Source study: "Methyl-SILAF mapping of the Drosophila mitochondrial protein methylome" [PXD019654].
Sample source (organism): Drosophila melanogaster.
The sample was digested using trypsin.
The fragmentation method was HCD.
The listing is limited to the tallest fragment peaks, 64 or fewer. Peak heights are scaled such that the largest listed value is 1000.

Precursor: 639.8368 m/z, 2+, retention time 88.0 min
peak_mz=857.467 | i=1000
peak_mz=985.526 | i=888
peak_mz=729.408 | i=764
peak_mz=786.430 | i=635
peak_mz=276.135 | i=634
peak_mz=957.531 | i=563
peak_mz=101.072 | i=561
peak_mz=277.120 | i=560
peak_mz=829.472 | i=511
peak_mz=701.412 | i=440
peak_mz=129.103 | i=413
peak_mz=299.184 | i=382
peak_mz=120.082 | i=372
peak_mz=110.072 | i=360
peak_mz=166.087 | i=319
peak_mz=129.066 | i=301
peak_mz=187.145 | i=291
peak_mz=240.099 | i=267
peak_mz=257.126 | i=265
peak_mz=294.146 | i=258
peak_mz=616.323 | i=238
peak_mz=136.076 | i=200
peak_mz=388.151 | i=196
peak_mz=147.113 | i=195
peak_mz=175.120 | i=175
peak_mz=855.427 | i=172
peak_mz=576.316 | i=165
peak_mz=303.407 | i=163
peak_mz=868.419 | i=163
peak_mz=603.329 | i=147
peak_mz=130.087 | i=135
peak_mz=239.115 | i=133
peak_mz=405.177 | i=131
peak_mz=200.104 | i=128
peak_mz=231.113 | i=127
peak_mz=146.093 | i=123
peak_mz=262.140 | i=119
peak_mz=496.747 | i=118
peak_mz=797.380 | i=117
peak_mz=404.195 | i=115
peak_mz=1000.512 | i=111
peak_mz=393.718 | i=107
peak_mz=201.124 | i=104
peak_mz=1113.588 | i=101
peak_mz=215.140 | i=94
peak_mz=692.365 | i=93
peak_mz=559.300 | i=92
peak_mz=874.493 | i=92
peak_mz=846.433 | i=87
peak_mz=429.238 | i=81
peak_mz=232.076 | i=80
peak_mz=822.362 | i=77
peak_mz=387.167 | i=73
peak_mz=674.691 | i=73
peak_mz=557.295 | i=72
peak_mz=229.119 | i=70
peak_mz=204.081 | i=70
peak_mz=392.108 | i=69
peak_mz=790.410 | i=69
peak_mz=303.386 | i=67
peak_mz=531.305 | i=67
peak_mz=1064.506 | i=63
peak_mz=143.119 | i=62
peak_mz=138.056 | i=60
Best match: AARPYGIGAQQF
How sure: confident
Molecular formula: C58H87N17O16; Calculated monoisotopic mass: 1277.6517 Da; Precursor mass error: +5.8 ppm; Bonds covered: 8 of 11; Observed mass: 1277.659 Da; Order not shown by the fragments: A1-R3, P4-Y5
Peaks accounted for:
y(1): 166.09
y(2): 294.15
b(3): 299.18
b(5): 559.30
b(6): 616.32
b(7): 729.41
b(8): 786.43
b(8)++: 393.72
b(9): 857.47
b(9)++: 429.24
b(10): 985.53
b(11): 1113.59
b(11)++: 557.30
y(2)-H2O: 276.14
y(2)-NH3: 277.12
y(3)-H2O: 404.20
y(3)-NH3: 405.18
a(5): 531.31
a(7): 701.41
a(9): 829.47
a(10): 957.53
GA internal: 129.07
AQ internal: 200.10
QQ internal: 257.13
immonium Q: 101.07
immonium F: 120.08
immonium Y: 136.08